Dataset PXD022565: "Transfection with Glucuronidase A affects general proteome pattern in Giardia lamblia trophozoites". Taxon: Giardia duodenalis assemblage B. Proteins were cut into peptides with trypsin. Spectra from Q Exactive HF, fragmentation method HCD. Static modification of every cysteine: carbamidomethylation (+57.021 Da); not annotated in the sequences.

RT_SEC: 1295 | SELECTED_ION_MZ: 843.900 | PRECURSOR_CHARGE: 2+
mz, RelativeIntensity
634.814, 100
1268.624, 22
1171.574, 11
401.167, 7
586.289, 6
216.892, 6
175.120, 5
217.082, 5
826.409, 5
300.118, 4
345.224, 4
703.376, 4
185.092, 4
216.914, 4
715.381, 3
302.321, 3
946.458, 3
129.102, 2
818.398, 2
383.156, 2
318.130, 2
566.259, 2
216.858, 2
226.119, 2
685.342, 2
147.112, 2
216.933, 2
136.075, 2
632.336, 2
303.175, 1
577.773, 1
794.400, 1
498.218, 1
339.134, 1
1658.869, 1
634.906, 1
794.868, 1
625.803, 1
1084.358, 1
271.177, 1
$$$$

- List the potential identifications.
  1. TDTTPPQQDASAEGLR | 0.99

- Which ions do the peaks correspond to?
  175.120 y1
345.224 y3
632.336 y6
703.376 y7
818.398 y8
946.458 y9
1171.574 y11
586.289 y11(2+)
1268.624 y12
634.814 y12(2+)
685.342 y13(2+)
217.082 b2
318.130 b3
271.177 y2-NH3
577.773 y11-NH3(2+)
300.118 b3-H2O
401.167 b4-H2O
498.218 b5-H2O
226.119 int. PQ
566.259 int. PPQQD